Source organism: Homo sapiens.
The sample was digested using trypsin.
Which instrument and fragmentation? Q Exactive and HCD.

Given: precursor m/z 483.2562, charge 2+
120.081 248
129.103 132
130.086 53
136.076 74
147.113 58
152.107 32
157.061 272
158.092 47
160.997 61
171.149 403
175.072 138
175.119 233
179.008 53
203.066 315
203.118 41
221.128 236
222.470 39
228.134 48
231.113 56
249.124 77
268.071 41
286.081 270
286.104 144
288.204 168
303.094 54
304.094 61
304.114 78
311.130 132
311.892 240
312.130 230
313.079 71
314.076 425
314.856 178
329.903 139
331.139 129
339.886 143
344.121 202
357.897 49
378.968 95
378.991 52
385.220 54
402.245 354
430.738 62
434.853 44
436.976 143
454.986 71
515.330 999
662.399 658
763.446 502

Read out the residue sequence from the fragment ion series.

From precursor m/z 483.2562 and charge 2+, the neutral mass comes to 964.498 Da.

y ladder (C-terminus first), start = water + proton (19.018):
y1 175.119: +156.101 = R
y2 288.204: +113.085 = L/I
y3 402.245: +114.041 = N
y4 515.330: +113.085 = L/I
y5 662.399: +147.069 = F
y6 763.446: +101.047 = T
From the final y ion to the whole peptide (MH+): 202.06 = perhaps A + M, or C + V, or D + S (order unknown)

The b-ion series, read from the N-terminus, with a start of 1.007 (one proton):
b2 203.066: +202.059 = perhaps A + M, or C + V, or D + S (order unknown)
b3 304.114: +101.048 = T

These steps get as far as [202.059 Da]TFLNLR, leaving the gaps open. Read L as L or I.

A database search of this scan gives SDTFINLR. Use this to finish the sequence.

202.059: SD, 202.059 by calculation
Calculated mass 964.498 Da; observed 964.498 Da.

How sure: 99%
What each peak is: 175.119 y1 | 288.204 y2 | 402.245 y3 | 515.330 y4 | 662.399 y5 | 763.446 y6 | 203.066 b2 | 304.114 b3 | 158.092 y1-NH3 | 385.220 y3-NH3 | 430.738 y7-H2O++ | 286.104 b3-H2O | 175.072 a2 | 221.128 internal-TF-CO | 228.134 internal-IN | 231.113 internal-TF-H2O | 249.124 internal-TF | 120.081 immonium F